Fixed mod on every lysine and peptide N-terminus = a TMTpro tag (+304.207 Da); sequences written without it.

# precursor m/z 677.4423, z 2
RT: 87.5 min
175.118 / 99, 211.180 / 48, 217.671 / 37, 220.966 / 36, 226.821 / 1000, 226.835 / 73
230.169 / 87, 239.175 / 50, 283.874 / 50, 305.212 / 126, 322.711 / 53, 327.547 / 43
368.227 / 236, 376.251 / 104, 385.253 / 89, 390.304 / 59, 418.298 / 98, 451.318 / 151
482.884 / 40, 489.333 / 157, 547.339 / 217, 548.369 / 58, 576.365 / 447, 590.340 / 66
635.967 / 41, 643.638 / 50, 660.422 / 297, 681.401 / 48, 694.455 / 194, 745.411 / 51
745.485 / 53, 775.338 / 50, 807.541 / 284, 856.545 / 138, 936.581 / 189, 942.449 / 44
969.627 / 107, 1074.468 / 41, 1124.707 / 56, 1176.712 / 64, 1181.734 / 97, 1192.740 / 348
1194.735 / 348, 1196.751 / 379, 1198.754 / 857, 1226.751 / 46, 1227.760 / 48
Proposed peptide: IEIPVLPLR
Estimated confidence: almost certain
Close rivals: nothing close
Formula: C58[13C]7H113N13[15N]2O15 | Calculated mass: 1352.8716 Da | Precursor error: -1.2 ppm | Backbone bonds with an ion: 6 of 8 | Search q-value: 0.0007 | Order not fixed by the main ion series: P4-V5, P7-L8
What each peak is: 175.118 y1; 385.253 y3; 694.455 y6; 807.541 y7; 936.581 y8; 418.298 b1; 547.339 b2; 660.422 b3; 856.545 b5; 969.627 b6; 368.227 y3-NH3; 390.304 a1; 305.212 whole tag

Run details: The peptides come from proteins digested with trypsin. Instrument | Orbitrap Fusion Lumos.